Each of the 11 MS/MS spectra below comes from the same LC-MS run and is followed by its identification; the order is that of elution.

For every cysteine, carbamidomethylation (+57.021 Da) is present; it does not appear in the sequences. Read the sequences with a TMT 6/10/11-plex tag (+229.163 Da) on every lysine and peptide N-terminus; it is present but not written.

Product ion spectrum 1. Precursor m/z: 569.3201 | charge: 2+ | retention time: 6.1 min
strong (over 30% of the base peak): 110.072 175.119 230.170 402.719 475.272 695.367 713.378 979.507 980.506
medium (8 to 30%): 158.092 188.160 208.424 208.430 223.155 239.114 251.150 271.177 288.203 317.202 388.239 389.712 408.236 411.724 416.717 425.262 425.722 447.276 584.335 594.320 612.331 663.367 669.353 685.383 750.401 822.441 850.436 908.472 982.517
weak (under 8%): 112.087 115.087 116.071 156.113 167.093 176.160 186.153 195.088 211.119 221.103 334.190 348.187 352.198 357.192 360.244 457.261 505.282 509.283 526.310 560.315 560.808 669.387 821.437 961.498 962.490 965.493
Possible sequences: {"SASHTHIR": "99%"}
Elemental formula: C45[13C]4H81N16[15N]O14
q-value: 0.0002
Stretches of unproven order: none
Peak annotations: 110.072 imm(H), 112.087 imm(R-NH3), 158.092 y1-NH3, 175.119 y1, 211.119 internal HT-CO, 221.103 internal HT-H2O, 223.155 internal HI-CO, 230.170 intact tag, 239.114 internal HT, 251.150 internal HI, 271.177 y2-NH3, 288.203 y2, 317.202 b1, 334.190 internal THI-H2O, 348.187 b5-H2O^2, 352.198 internal THI, 357.192 b5^2, 360.244 a2, 388.239 b2, 408.236 y3-NH3, 416.717 b6-H2O^2, 425.262 y3, 425.722 b6^2, 447.276 a3, 457.261 b3-H2O, 475.272 b3, 509.283 y4-NH3, 526.310 y4, 560.315 precursor-H2O^2, 560.808 precursor-NH3^2, 584.335 a4, 594.320 b4-H2O, 612.331 b4, 663.367 y5, 685.383 a5, 695.367 b5-H2O, 713.378 b5, 750.401 y6, 821.437 y7, 822.441 a6, 850.436 b6

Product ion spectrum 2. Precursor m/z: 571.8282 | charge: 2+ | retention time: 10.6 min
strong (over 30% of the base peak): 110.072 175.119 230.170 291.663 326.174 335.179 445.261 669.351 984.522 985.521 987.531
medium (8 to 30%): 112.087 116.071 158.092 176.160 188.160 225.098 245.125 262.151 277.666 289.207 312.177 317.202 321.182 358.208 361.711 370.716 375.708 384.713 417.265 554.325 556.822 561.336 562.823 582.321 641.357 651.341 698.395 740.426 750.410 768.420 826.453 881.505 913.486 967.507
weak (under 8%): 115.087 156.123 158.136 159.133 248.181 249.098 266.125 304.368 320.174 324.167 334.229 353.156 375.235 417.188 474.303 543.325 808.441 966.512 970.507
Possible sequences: {"SQHSVLSR": "99%"}
Elemental formula: C45[13C]4H84N15[15N]O15
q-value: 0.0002
Stretches of unproven order: none
Peak annotations: 110.072 imm(H), 112.087 imm(R-NH3), 158.092 y1-NH3, 175.119 y1, 225.098 internal HS, 230.170 intact tag, 245.125 y2-NH3, 262.151 y2, 266.125 internal QH, 289.207 a1, 317.202 b1, 324.167 internal HSV, 326.174 b4-H2O^2, 335.179 b4^2, 353.156 internal QHS, 358.208 y3-NH3, 375.235 y3, 375.708 b5-H2O^2, 384.713 b5^2, 417.265 a2, 445.261 b2, 474.303 y4, 543.325 y5-H2O, 554.325 a3, 561.336 y5, 562.823 precursor-H2O^2, 582.321 b3, 641.357 a4, 651.341 b4-H2O, 669.351 b4, 698.395 y6, 740.426 a5, 750.410 b5-H2O, 768.420 b5, 808.441 y7-H2O, 826.453 y7, 881.505 b6

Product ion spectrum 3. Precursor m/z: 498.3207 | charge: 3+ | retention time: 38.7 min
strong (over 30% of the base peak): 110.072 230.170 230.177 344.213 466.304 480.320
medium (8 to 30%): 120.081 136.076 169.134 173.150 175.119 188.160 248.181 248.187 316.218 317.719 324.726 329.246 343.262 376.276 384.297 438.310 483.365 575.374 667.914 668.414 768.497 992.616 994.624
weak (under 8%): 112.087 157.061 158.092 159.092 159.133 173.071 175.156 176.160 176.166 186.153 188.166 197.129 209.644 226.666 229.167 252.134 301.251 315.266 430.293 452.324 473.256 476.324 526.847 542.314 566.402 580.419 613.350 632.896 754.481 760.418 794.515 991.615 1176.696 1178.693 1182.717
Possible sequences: {"NPTAFKK": "99%"}
Elemental formula: C61[13C]12H120N13[15N]3O16
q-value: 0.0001
Stretches of unproven order: none
Peak annotations: 120.081 imm(F), 230.170 intact tag, 316.218 a1, 344.213 b1, 376.276 y1, 476.324 y4^2, 526.847 y5^2, 542.314 b3, 575.374 y6^2, 613.350 b4, 760.418 b5

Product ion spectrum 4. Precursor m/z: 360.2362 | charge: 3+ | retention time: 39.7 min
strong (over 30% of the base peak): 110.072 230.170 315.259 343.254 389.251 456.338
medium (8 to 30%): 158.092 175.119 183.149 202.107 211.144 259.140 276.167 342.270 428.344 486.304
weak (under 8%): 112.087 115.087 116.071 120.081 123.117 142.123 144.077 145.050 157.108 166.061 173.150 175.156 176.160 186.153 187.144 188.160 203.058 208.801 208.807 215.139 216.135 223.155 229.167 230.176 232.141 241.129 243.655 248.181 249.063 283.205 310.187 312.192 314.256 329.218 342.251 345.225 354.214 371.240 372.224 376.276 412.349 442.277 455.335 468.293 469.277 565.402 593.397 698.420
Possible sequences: {"ILHPLTR": "99%"}
Elemental formula: C47[13C]4H88N13[15N]O11
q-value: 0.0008
Stretches of unproven order: none
Peak annotations: 110.072 imm(H), 112.087 imm(R-NH3), 157.108 y1-H2O, 158.092 y1-NH3, 175.119 y1, 183.149 internal PL-CO, 187.144 internal LT-CO, 211.144 internal PL, 215.139 internal LT, 230.170 intact tag, 243.655 y4^2, 259.140 y2-NH3, 276.167 y2, 312.192 internal PLT, 315.259 a1, 343.254 b1, 371.240 y3-H2O, 372.224 y3-NH3, 389.251 y3, 428.344 a2, 456.338 b2, 468.293 y4-H2O, 469.277 y4-NH3, 486.304 y4, 565.402 a3, 593.397 b3

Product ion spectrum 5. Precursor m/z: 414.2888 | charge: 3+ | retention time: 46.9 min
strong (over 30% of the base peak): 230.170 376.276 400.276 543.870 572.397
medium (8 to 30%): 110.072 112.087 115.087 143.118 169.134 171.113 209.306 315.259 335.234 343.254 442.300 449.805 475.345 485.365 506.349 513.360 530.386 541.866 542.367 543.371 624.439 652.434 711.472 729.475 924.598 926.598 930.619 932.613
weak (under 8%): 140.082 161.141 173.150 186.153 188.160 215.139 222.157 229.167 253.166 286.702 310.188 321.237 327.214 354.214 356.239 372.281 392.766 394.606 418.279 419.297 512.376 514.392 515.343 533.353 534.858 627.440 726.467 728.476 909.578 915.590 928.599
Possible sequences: {"LGLRPVK": "99%"}
Elemental formula: C52[13C]8H107N13[15N]2O12
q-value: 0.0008
Stretches of unproven order: none
Peak annotations: 112.087 imm(R-NH3), 230.170 intact tag, 286.702 y3^2, 315.259 a1, 327.214 internal GLR, 335.234 b4^2, 343.254 b1, 356.239 y4-NH3^2, 372.281 a2, 376.276 y1, 400.276 b2, 449.805 y6^2, 475.345 y2, 485.365 a3, 513.360 b3, 572.397 y3, 652.434 b4-NH3, 711.472 y4-NH3

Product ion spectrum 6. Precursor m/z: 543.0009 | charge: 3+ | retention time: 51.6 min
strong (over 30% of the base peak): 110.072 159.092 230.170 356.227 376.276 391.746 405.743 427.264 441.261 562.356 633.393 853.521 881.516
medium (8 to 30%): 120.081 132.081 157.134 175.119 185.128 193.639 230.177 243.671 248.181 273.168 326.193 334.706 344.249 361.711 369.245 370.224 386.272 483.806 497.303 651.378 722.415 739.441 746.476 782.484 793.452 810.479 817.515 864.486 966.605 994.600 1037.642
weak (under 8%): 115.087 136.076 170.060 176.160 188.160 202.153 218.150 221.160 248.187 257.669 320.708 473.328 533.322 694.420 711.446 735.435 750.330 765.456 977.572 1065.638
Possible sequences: {"RQPGAAALAWK": "99%"}
Elemental formula: C69[13C]8H125N19[15N]2O17
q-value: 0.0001
Stretches of unproven order: P3-G4
Peak annotations: 157.134 internal AL-CO, 159.092 imm(W), 185.128 internal AL, 193.639 b1^2, 230.170 intact tag, 257.669 b2^2, 273.168 y2-NH3^2, 326.193 b4-NH3^2, 334.706 b4^2, 361.711 b5-NH3^2, 370.224 b5^2, 376.276 y1, 386.272 b1, 405.743 b6^2, 441.261 b7^2, 497.303 b2-NH3, 533.322 b9^2, 562.356 y2, 633.393 y3, 651.378 b4-NH3, 711.446 a5, 722.415 b5-NH3, 739.441 b5, 746.476 y4, 782.484 a6, 793.452 b6-NH3, 810.479 b6, 817.515 y5, 853.521 a7, 864.486 b7-NH3, 881.516 b7, 966.605 a8, 977.572 b8-NH3, 994.600 b8, 1037.642 a9, 1065.638 b9

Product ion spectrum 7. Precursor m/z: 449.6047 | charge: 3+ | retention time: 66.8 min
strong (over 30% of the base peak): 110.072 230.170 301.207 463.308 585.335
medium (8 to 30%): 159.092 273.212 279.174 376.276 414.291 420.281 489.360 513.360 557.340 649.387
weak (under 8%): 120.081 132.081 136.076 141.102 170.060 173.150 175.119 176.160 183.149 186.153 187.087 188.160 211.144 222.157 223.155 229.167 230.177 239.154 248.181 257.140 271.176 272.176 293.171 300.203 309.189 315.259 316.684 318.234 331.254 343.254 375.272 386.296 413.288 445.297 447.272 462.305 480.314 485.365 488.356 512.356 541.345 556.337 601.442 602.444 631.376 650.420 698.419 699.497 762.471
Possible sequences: {"AFHIWSK": "95%"}
Elemental formula: C60[13C]8H101N13[15N]2O13
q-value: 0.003
Stretches of unproven order: F2-H3
Peak annotations: 110.072 imm(H), 120.081 imm(F), 159.092 imm(W), 223.155 y2-H2O^2, 230.170 intact tag, 273.212 a1, 293.171 b3^2, 301.207 b1, 316.684 y3-NH3^2, 376.276 y1, 420.281 a2, 445.297 y2-H2O, 463.308 y2, 557.340 a3, 585.335 b3, 631.376 y3-H2O, 649.387 y3, 698.419 b4, 762.471 y4
Likely also present: LAVHPLLK (3+, m/z 450.31): 414.291 b2, 489.360 y2, 513.360 b3, 602.444 y3, 650.420 b4, 699.497 y4

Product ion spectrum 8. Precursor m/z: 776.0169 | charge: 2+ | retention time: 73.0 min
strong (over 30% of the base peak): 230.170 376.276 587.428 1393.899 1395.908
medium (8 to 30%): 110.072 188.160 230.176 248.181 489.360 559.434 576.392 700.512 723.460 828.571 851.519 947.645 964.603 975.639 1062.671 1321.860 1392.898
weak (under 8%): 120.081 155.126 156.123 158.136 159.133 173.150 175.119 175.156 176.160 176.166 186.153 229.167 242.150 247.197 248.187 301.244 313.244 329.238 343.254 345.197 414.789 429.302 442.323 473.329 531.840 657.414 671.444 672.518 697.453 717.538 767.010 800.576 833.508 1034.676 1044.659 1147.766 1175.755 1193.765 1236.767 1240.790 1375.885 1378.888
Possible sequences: {"KLQFSLK": "99%"}
Elemental formula: C65[13C]12H130N13[15N]3O16
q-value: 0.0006
Stretches of unproven order: none
Peak annotations: 120.081 imm(F), 230.170 intact tag, 376.276 y1, 489.360 y2, 531.840 b5^2, 559.434 a1, 576.392 y3, 587.428 b1, 672.518 a2, 700.512 b2, 723.460 y4, 767.010 precursor-H2O^2, 800.576 a3, 828.571 b3, 833.508 y5-H2O, 851.519 y5, 947.645 a4, 964.603 y6, 975.639 b4, 1034.676 a5, 1044.659 b5-H2O, 1062.671 b5, 1147.766 a6, 1175.755 b6

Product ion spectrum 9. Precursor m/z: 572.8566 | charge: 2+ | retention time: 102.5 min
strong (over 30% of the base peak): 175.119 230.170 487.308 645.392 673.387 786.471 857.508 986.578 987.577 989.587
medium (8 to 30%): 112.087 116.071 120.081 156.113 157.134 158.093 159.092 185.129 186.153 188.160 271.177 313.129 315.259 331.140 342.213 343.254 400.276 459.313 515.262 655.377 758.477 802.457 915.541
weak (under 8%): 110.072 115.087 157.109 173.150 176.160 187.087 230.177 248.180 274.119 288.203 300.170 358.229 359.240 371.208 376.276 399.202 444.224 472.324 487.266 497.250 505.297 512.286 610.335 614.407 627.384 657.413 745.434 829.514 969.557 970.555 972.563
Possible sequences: {"LGSWLAIR": "99%"}
Elemental formula: C51[13C]4H90N13[15N]O12
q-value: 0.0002
Stretches of unproven order: none
Peak annotations: 112.087 imm(R-NH3), 157.109 y1-H2O, 157.134 internal LA-CO, 158.093 y1-NH3, 159.092 imm(W), 175.119 y1, 185.129 internal LA, 230.170 intact tag, 271.177 y2-NH3, 274.119 internal SW, 288.203 y2, 300.170 internal WL, 313.129 internal GSW-H2O, 315.259 a1, 331.140 internal GSW, 342.213 y3-NH3, 343.254 b1, 359.240 y3, 371.208 internal WLA, 400.276 b2, 444.224 internal GSWL, 459.313 a3, 472.324 y4, 487.308 b3, 645.392 a4, 655.377 b4-H2O, 673.387 b4, 745.434 y6, 758.477 a5, 786.471 b5, 802.457 y7, 829.514 a6, 857.508 b6

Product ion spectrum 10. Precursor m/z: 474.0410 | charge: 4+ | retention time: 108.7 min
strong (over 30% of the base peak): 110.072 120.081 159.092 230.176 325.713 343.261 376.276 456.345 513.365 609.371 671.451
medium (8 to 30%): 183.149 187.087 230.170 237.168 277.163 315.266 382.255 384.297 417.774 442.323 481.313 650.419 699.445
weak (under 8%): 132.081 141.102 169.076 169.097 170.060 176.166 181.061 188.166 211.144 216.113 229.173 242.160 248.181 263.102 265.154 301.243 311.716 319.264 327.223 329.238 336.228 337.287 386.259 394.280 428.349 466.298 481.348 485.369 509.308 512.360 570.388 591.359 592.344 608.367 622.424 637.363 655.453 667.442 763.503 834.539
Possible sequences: {"VLAHLAPLFDNPK": "99%"}
Elemental formula: C84[13C]8H147N19[15N]2O21
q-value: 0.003
Stretches of unproven order: L8-N11
Peak annotations: 110.072 imm(H), 120.081 imm(F), 230.170 intact tag, 237.168 y2^2, 301.243 a1, 325.713 b4^2, 329.238 b1, 376.276 y1, 382.255 b5^2, 417.774 b6^2, 442.323 b2, 466.298 b7^2, 485.369 a3, 513.365 b3, 622.424 a4, 650.419 b4, 763.503 b5, 834.539 b6

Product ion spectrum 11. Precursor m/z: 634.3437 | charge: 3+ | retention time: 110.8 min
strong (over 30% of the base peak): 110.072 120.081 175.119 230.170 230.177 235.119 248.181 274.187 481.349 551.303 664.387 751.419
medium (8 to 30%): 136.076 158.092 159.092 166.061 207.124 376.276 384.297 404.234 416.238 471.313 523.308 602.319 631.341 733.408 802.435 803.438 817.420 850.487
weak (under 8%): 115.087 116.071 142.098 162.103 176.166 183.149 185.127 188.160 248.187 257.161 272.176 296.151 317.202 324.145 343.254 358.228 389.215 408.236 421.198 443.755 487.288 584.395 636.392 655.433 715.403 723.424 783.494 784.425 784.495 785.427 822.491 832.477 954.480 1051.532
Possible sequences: {"SSFLSVPHWIEDVR": "99%"}
Elemental formula: C85[13C]4H134N21[15N]O24
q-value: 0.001
Stretches of unproven order: I10-E11
Peak annotations: 110.072 imm(H), 120.081 imm(F), 158.092 y1-NH3, 159.092 imm(W), 175.119 y1, 207.124 internal PH-CO, 230.170 intact tag, 235.119 internal PH, 257.161 y2-NH3, 274.187 y2, 296.151 internal HW-CO, 317.202 b1, 324.145 internal HW, 389.215 y3, 404.234 b2, 421.198 internal PHW, 523.308 a3, 551.303 b3, 631.341 y5, 636.392 a4, 664.387 b4, 723.424 a5, 733.408 b5-H2O, 751.419 b5, 817.420 y6, 822.491 a6, 832.477 b6-H2O, 850.487 b6, 954.480 y7, 1051.532 y8

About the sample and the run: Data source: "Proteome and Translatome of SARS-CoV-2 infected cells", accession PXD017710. Taxonomy: Homo sapiens. Experimental condition: run type: fraction series; material: cells; fraction: 8. The digestion used trypsin. The measurements used Q Exactive HF as the mass spectrometer and HCD for fragmentation.